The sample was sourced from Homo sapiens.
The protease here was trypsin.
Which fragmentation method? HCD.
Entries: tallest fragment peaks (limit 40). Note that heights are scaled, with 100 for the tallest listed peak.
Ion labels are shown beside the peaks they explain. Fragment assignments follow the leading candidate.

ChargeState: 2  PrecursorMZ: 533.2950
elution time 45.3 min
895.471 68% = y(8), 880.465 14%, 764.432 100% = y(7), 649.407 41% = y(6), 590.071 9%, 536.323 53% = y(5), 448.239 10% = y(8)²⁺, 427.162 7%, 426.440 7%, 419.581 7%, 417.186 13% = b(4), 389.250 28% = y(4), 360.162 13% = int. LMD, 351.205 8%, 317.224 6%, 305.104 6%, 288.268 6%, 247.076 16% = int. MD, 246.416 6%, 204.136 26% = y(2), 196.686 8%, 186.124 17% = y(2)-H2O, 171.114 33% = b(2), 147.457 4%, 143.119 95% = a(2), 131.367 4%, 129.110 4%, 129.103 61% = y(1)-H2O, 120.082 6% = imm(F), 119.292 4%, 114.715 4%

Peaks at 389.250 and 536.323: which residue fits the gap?
The peaks are 147.073 apart, matching phenylalanine (F) with residue mass 147.068.

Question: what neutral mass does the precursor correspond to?
1064.575 Da; that is (m/z − 1.00728) times 2.

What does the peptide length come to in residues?
The peptide has 10 residues.

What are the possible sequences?
GLMDIFGKGK
Confidence: confident, 99%